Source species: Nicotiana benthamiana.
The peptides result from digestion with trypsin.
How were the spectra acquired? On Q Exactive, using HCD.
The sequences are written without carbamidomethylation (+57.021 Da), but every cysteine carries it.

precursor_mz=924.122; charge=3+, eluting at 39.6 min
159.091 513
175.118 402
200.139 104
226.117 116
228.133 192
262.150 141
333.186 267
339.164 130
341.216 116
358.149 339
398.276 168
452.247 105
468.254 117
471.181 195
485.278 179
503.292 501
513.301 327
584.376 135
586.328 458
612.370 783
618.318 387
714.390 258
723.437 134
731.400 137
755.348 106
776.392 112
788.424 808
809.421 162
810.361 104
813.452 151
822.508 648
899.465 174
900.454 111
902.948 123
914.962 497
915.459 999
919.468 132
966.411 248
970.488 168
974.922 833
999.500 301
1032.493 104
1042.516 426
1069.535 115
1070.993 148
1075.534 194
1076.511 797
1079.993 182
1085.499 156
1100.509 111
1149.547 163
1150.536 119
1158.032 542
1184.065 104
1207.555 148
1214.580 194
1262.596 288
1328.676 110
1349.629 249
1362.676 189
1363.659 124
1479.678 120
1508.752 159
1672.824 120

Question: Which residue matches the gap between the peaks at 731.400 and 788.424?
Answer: It works out to 57.024, which fits glycine (G) (residue mass 57.021).

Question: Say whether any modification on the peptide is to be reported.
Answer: No modifications to list.

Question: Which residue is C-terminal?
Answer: R = arginine.

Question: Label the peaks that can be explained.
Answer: immonium W 159.091; y1 175.118; y2 262.150; y3 333.186; KGLV internal 398.276; PLPGS internal 452.247; PGSND internal 471.181; y5-H2O 485.278; y5 503.292; b5 513.301; a6 584.376; b6 612.370; y6 618.318; y7 731.400; y8 788.424; b8 822.508; y18-NH3^2+ 966.411; y18^2+ 974.922; y20-H2O^2+ 1070.993; y10 1076.511; y20^2+ 1079.993; y23^2+ 1214.580; y11 1262.596; y12 1349.629; b15 1508.752

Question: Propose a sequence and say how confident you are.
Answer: VDKGLVPLPGSNDESWCQGLDGLASR
Assignment confidence: 99%